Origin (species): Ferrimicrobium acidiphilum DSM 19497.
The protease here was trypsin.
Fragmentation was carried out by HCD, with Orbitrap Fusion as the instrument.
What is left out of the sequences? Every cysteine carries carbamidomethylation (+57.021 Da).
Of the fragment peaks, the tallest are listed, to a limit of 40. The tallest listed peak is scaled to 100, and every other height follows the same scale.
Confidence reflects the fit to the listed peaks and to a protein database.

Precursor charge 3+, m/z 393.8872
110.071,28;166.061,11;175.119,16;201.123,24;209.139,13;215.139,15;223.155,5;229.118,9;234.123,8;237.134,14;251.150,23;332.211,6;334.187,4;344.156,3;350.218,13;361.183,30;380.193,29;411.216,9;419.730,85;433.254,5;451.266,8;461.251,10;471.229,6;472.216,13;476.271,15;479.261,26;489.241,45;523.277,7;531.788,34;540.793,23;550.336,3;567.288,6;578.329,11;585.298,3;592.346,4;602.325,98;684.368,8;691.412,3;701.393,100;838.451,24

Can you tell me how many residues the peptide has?
The peptide is 10 residues long.

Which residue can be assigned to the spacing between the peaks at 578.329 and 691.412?
The peaks are 113.083 apart, matching leucine or isoleucine (L/I) with residue mass 113.084.

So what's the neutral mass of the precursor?
It is 1178.640 Da, since (m/z − 1.00728) × 3 gives that value.

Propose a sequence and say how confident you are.
VEIHVLQGER (confident, 99%)

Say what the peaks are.
175.12 (y1), 361.18 (y3), 489.24 (y4), 602.33 (y5), 701.39 (y6), 838.45 (y7), 419.73 (y7(2+)), 476.27 (y8(2+)), 540.79 (y9(2+)), 229.12 (b2), 479.26 (b4), 578.33 (b5), 691.41 (b6), 344.16 (y3-NH3), 471.23 (y4-H2O), 472.22 (y4-NH3), 585.30 (y5-NH3), 684.37 (y6-NH3), 411.22 (y7-NH3(2+)), 531.79 (y9-H2O(2+)), 461.25 (b4-H2O), 201.12 (a2), 451.27 (a4), 550.34 (a5), 209.14 (internal-HV-CO), 223.16 (internal-IH-CO), 237.13 (internal-HV), 251.15 (internal-IH), 350.22 (internal-IHV), 380.19 (internal-EIH), 110.07 (H immonium)

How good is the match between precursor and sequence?
The deviation from the calculated m/z of 393.8875 is -0.8 ppm.

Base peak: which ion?
m/z 701.393 corresponds to y6, i.e. the last 6 residues (VLQGER), charge 1+.